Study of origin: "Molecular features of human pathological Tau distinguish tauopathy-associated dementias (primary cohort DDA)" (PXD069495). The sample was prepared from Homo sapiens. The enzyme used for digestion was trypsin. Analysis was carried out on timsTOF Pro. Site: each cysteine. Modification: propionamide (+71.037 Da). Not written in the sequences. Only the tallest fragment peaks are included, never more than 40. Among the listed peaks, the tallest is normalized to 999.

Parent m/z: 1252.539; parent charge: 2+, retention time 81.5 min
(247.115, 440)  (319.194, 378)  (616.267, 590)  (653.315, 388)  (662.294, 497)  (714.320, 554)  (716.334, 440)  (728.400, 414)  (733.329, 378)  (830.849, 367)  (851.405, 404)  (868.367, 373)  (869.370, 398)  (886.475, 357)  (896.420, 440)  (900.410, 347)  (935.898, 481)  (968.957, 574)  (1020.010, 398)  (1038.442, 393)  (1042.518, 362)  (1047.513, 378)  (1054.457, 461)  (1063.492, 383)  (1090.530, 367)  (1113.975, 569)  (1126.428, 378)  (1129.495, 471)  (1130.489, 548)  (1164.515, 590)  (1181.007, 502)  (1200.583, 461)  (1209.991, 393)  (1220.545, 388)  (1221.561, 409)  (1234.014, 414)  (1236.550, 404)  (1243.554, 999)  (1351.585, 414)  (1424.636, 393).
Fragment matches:
| m/z | ion |
|---|---|
| 662.294 | y(6) |
| 733.329 | y(7) +A |
| 1220.545 | y(12) |
| 1351.585 | y(13) +M |
| 1129.495 | y(20)^2+ |
| 247.115 | b(2) +M(ox)V |
| 868.367 | b(7) |
| 1054.457 | b(8) +W |
| 1424.636 | b(12)-H2O |
| 1243.554 | prec-H2O^2+ |
| 869.370 | b(7) isotope |
Candidates:
* M(ox)VEYLTDWVMGTSNQAADDDVK [0.90]
PTMs: oxidation on M1 | Matched intensity: 29% | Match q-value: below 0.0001 | From protein: Neurofibromin (NF1, P21359) | Residues: 1041-1062 | Stretches of unproven order: M1-V2, E3-D7, G11-Q15, A17-K22